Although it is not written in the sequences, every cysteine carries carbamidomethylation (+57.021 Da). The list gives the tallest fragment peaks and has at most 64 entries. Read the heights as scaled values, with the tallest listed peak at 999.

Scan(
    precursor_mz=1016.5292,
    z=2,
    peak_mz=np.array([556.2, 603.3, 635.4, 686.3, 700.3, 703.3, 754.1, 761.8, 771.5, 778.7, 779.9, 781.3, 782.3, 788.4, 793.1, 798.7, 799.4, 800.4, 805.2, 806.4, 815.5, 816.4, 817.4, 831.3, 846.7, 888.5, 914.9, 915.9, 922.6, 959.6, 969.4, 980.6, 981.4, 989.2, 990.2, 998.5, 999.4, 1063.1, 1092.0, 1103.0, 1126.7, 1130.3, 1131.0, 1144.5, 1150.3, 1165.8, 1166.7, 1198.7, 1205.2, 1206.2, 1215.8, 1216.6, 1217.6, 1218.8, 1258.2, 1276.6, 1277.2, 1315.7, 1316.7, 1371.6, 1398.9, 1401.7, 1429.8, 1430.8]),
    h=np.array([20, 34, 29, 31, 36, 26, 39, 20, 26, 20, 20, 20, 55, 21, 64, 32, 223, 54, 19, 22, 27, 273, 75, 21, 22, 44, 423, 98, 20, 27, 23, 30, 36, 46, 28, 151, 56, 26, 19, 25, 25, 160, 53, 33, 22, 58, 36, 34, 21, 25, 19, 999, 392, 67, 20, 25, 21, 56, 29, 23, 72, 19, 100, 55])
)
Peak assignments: {"888.5": "y9", "959.6": "y10 +A", "1216.6": "y12 +PC", "1315.7": "y13 +V", "1429.8": "y14 +N", "603.3": "b5", "816.4": "b7 +NV", "1144.5": "b10 +PCA", "1401.7": "b13 +GTV", "1198.7": "y12-H2O", "700.3": "b6-NH3", "799.4": "b7-NH3", "788.4": "a7", "800.4": "b7-NH3 iso1", "817.4": "b7 iso1", "1217.6": "y12 iso1", "1316.7": "y13 iso1", "1430.8": "y14 iso1"}
Candidate peptides:
* IFDNINVPCAGTVQSGVLK (prob. 0.90)
Mods: only the fixed ones
Monoisotopic mass: 2031.0459 Da
Intensity explained: 54%
Cleavages seen: 6 of 18
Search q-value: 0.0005

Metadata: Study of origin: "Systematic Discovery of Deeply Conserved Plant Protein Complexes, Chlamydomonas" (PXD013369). Material from Chlamydomonas reinhardtii was analysed. Recorded for this sample: run type: fraction series; strain: UTEX 2337 (cell wall-less); material: whole cells; extract: nuclear extract (CelLytic PN kit); method: size exclusion fractionation (BioSep-SEC-s4000), Orbitrap Fusion; fraction: 14. The proteins had been digested by trypsin. Fragment tolerance: 0.5 m/z.